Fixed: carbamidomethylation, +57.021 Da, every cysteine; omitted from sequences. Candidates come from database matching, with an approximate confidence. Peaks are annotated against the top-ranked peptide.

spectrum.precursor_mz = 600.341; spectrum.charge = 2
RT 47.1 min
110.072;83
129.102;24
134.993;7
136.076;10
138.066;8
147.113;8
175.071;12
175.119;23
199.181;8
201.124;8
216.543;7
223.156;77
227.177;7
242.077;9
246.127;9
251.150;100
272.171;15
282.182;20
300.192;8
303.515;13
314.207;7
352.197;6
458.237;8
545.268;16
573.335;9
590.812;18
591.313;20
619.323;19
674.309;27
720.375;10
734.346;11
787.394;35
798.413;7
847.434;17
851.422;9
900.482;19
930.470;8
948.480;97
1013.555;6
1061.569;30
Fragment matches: y1 = 175.119, y2 = 272.171, y4 = 458.237, y5 = 545.268, y6 = 674.309, y7 = 787.394, y8 = 900.482, y9 = 1013.555, b3 = 300.192, b3-H2O = 282.182, int(SIL) = 314.207
Plausible peptides:
1. VSILLESGEPR (confidence 90%)
Modified residues: none; Calculated mass: 1198.6558 Da; Matched intensity: 22%; Bonds covered: 8 of 10; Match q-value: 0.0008; Neutral mass: 1198.667 Da

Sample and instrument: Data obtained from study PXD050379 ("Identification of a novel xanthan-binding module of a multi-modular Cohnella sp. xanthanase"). The material is from Cohnella sp. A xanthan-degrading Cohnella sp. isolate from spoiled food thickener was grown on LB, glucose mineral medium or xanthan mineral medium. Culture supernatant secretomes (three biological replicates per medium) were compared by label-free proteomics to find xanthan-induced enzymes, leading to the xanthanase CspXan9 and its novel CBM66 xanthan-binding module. The protease here was trypsin. The spectra come from Q Exactive HF, and fragmentation was by HCD.